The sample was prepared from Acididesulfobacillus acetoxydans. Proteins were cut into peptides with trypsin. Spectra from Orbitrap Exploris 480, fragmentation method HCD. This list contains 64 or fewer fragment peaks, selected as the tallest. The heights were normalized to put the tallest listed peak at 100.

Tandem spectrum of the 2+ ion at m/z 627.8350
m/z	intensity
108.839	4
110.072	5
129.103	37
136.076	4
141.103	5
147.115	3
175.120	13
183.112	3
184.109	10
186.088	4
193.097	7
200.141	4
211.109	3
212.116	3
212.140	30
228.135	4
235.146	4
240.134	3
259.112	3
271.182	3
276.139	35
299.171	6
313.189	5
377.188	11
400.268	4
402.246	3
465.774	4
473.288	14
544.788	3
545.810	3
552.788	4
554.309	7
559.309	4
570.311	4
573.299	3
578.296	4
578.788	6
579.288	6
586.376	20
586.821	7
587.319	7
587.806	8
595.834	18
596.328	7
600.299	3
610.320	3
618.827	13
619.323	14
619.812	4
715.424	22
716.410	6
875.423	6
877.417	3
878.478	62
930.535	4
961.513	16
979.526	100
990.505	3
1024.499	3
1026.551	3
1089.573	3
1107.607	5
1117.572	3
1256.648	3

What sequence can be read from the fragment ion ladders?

Precursor at m/z 627.8350 and 2+, hence neutral mass 1253.655 Da.

y series, read from the C-terminus, beginning at water plus a proton (19.018):
y1 175.120: +156.102 = R
y3 402.246: +227.126 = perhaps A + R, or L/I + N, or Q + V (order unknown)
y4 473.288: +71.042 = A
y5 586.376: +113.088 = L/I
y6 715.424: +129.048 = E
y7 878.478: +163.054 = Y
y8 979.526: +101.048 = T
y9 1107.607: +128.081 = K
Gap from the last y ion to MH+: 147.06 = M(+15.99)

b fragments, read from the N-terminus, starting with one proton (1.007):
b2 276.139: +275.132 = perhaps F + Q, or K + M(+15.99) (order unknown)
b3 377.188: +101.049 = T

Together the steps give M(ox)KTYELA[gap 227.126]R, with each open stretch written as its mass. L is written for L/I.

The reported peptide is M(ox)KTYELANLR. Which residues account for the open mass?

- NL: calculated 227.127, observed 227.126
The peptide's calculated mass is 1253.644 Da.

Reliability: 99%
Fragment matches: 136.076 Y immonium; 175.120 y1; 186.088 internal-AN; 200.141 internal-NL-CO; 212.140 b2-CH4SO; 228.135 internal-NL; 259.112 b2-NH3; 271.182 y2-NH3; 276.139 b2; 299.171 internal-LAN; 313.189 b3-CH4SO; 377.188 b3; 402.246 y3; 473.288 y4; 545.810 y9-NH3^2; 554.309 y9^2; 586.376 y5; 595.834 prec-CH4SO^2; 618.827 prec-H2O^2; 619.323 prec-NH3^2; 715.424 y6; 878.478 y7; 961.513 y8-H2O; 979.526 y8; 1107.607 y9